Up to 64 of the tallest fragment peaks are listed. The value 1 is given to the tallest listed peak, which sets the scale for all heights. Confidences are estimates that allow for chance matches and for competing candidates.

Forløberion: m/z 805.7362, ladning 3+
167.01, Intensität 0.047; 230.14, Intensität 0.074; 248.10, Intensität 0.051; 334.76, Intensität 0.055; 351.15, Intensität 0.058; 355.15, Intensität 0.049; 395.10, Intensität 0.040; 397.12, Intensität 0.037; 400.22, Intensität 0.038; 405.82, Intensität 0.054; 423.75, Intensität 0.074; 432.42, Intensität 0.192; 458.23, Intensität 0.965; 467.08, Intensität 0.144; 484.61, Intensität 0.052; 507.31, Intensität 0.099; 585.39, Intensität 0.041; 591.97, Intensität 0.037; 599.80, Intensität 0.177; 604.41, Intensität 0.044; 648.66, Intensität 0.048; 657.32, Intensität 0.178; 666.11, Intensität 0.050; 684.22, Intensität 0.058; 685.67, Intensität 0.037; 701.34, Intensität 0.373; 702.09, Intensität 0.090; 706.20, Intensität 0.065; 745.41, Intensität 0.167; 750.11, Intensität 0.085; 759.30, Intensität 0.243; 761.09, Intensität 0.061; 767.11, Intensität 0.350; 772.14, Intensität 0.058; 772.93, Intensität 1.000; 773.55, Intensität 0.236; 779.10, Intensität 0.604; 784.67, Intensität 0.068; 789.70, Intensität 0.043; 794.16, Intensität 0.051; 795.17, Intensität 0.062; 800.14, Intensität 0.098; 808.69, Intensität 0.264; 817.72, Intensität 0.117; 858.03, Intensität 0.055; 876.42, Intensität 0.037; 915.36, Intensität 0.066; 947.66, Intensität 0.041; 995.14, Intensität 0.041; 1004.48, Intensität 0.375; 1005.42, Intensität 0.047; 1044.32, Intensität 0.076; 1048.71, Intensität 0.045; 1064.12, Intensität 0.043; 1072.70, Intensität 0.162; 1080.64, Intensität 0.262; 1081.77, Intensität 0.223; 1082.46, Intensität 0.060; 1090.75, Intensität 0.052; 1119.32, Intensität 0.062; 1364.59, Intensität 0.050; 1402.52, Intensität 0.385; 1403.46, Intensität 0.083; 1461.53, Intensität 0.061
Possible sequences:
  [+229.1629]-SDK[+229.1629]GS[+79.9663]PGEDGFVPSALGTR (99%)
Theoretical neutral mass: 2414.1885 Da; Error: -0.7 ppm; Matched intensity: 55%; Bonds covered: 9 of 18; From protein: EEF1A lysine methyltransferase 2 (EEF1AKMT2, Q5JPI9); Location: 17-35; Precursor neutral mass: 2414.187 Da
Assigned peaks:
- 772.93: parent-H3PO4+++
- 458.23: b5-H3PO4++
- 1402.52: y14
- 1004.48: y10
- 701.34: y7
- 808.69: b11++ or b12-H3PO4++
- 759.30: b11-H3PO4++
- 432.42: b2
- 657.32: b9-H3PO4++
- 599.80: b8-H3PO4++
- 1403.46: y14 M+1
- 423.75: b4++
- 915.36: b5-H3PO4
- 706.20: b9++
- 1119.32: y11
- 1082.46: a6
- 684.22: y7-NH3
- 351.15: y7++
- 167.01: y3++
- 1005.42: y10 M+1
- 604.41: y6
- 947.66: y9
- 685.67: b10-H3PO4++

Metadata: Sample origin: Homo sapiens. Sample details: material: liver biopsy; clinical group: chronic hepatitis C virus infection; treatment: before and after direct-acting antiviral therapy mixed in TMT plex. Mass spectrometer: Orbitrap Fusion. Fragment masses are of low resolution, good to about 0.5 m/z.